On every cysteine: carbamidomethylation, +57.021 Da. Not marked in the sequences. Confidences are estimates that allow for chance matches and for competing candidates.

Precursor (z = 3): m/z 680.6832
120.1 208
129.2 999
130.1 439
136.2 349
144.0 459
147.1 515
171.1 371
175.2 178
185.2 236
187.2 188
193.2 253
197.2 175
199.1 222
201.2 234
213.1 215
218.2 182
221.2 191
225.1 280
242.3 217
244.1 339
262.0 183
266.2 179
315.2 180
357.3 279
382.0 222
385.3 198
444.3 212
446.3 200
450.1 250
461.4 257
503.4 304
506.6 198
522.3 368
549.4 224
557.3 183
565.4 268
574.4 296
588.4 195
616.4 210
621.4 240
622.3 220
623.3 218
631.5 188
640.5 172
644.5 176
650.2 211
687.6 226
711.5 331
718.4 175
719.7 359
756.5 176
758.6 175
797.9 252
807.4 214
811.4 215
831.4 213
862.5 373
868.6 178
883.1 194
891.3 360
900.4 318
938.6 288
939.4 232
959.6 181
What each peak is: {"y1-H2O": 129.2, "y1": 147.1, "b2": 242.3, "b3-NH3": 385.3, "y3": 446.3, "b4": 503.4, "y4": 574.4, "b5": 616.4, "y5": 711.5, "b13++": 797.9, "b14++": 891.3, "y14++": 900.4}
Best match: KICTINNENELHQWIK, probability 99%
Modified residues: only the fixed ones; Molecular formula: C89H142N26O27S; Matched intensity: 25%; Bonds covered: 8 of 15; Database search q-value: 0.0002; Order taken from the database: K1-I2, C3-T4, N6-L11

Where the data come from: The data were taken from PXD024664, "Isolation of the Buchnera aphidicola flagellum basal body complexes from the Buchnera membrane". The sample derives from Buchnera aphidicola str. APS (Acyrthosiphon pisum). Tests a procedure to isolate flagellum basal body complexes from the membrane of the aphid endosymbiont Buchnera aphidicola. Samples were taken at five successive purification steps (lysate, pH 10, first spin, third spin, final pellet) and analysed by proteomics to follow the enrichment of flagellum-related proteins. Protein cleavage by trypsin. Recorded on Orbitrap Fusion. Low-resolution MS/MS; allow 0.5 m/z on fragment masses.